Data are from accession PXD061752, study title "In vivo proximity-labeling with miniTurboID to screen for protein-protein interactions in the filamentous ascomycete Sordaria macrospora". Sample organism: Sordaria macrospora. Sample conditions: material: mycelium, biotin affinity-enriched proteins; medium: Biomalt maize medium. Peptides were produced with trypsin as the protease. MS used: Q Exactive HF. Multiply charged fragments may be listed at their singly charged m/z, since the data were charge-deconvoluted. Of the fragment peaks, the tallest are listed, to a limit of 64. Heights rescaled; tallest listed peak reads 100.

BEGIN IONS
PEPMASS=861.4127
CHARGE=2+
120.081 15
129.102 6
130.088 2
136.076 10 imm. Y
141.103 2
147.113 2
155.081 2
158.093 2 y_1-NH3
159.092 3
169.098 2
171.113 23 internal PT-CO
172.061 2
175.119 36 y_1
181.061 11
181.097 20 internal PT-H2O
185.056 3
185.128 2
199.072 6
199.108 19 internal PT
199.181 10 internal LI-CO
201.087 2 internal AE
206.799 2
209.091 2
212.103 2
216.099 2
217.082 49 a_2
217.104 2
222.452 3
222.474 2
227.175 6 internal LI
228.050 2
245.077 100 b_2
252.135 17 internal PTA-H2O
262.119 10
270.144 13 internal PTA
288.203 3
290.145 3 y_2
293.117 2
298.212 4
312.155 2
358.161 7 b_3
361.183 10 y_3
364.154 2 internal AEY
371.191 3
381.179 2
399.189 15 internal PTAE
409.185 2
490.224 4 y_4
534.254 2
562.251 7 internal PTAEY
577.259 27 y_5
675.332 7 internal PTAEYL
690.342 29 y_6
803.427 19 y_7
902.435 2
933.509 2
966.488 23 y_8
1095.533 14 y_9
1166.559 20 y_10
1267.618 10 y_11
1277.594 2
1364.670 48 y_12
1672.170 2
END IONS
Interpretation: DEIPTAEYLISEADR
Reliability: 99%
PTMs: none | Molecular formula: C74H116N18O29 | Explained intensity: 83% | Organism: Sordaria macrospora | Precursor neutral mass: 1720.811 Da